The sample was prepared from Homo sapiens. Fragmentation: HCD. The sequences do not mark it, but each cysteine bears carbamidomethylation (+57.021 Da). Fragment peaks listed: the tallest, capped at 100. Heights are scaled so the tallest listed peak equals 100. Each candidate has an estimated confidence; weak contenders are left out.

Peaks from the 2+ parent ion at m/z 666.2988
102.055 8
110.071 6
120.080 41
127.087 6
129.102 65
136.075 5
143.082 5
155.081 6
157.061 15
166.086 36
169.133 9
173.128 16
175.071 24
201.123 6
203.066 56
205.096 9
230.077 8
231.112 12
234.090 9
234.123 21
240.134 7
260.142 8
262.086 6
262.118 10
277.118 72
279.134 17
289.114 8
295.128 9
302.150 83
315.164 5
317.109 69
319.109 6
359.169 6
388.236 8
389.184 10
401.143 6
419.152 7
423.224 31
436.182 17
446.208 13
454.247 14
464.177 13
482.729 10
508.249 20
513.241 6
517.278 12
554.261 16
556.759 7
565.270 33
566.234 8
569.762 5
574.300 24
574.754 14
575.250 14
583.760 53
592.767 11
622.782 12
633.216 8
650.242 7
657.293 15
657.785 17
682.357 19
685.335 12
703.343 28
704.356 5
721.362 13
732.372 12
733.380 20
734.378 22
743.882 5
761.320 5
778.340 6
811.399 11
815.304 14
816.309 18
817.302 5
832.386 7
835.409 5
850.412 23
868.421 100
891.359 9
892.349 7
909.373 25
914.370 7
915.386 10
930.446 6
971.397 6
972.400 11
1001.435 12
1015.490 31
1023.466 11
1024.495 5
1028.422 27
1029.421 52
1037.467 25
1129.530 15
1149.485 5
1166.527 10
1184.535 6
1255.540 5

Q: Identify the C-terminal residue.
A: Residue: phenylalanine (F).

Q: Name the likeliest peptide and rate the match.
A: SDNFGEKMKEF (confidence 0.99)

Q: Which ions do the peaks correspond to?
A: immonium E (102.055), immonium F (120.080), y1 (166.086), a2 (175.071), b2 (203.066), int. FG (205.096), int. DN (230.077), int. NF-CO (234.123), int. KM (260.142), int. NF (262.118), y2-H2O (277.118), a3 (289.114), y2 (295.128), int. GEK (315.164), b3 (317.109), int. KMK (388.236), int. EKM (389.184), y3 (423.224), a4 (436.182), int. GEKM (446.208), b4 (464.177), y8 2+ (508.249), int. EKMK (517.278), y4 (554.261), y9-NH3 2+ (556.759), y9 2+ (565.270), b10-H2O 2+ (574.754), b10-NH3 2+ (575.250), b10 2+ (583.760), y10 2+ (622.782), b6-NH3 (633.216), b6 (650.242), precursor-H2O 2+ (657.293), precursor-NH3 2+ (657.785), y5 (682.357), b7 (778.340), y6 (811.399), y7-H2O (850.412), y7 (868.421), b8-H2O (891.359), b8-NH3 (892.349), b8 (909.373), y8 (1015.490), b9 (1037.467), y9 (1129.530), b10-NH3 (1149.485)

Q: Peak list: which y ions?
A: y1, y2, y3, y4, y5, y6, y7, y8, y9 and y10.

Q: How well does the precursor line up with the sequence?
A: The expected m/z is 666.3005, making the error -2.5 ppm.